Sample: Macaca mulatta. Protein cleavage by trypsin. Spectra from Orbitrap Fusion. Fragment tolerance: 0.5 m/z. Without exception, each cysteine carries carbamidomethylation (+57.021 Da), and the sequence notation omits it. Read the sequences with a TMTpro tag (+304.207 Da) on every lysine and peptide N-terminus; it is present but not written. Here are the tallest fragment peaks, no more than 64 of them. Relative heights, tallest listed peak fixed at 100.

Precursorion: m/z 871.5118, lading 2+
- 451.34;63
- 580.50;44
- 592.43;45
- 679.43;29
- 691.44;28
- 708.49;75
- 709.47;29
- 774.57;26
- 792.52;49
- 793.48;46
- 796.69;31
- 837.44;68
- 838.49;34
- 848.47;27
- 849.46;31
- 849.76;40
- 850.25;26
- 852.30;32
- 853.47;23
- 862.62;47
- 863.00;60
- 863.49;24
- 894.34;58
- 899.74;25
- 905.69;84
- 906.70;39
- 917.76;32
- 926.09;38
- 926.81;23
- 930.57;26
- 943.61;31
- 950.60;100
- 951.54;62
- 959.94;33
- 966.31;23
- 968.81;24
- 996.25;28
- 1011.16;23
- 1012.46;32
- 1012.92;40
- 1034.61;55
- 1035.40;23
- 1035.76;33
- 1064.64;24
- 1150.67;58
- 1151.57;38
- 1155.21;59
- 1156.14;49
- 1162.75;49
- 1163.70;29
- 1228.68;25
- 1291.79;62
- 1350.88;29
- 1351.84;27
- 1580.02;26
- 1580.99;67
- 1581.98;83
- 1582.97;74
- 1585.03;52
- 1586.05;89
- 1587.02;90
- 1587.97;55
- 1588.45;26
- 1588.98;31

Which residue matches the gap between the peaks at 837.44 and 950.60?
The difference is 113.16, which corresponds to leucine or isoleucine (L/I), residue mass 113.08.

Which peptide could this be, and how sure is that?
1. SSISILEQEK (99%)

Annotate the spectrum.
y1+ or a2+ = 451.34 | y2+ = 580.50 | b3+ = 592.43 | b4+ = 679.43 | y3-NH3+ = 691.44 | y3+ = 708.49 | y3+ 13C = 709.47 | b5-H2O+ = 774.57 | b5+ = 792.52 | y4+ = 837.44 | y4+ 13C = 838.49 | precursor-H2O++ = 862.62 | b6+ = 905.69 | b6+ 13C = 906.70 | y5+ = 950.60 | y5+ 13C = 951.54 | b7+ = 1034.61 | y7+ = 1150.67 | y7+ 13C = 1151.57 | b8+ = 1162.75 | b8+ 13C = 1163.70 | b9+ = 1291.79 | y9+ = 1350.88 | y9+ 13C = 1351.84

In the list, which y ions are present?
y2, y3, y4, y5, y7 and y9.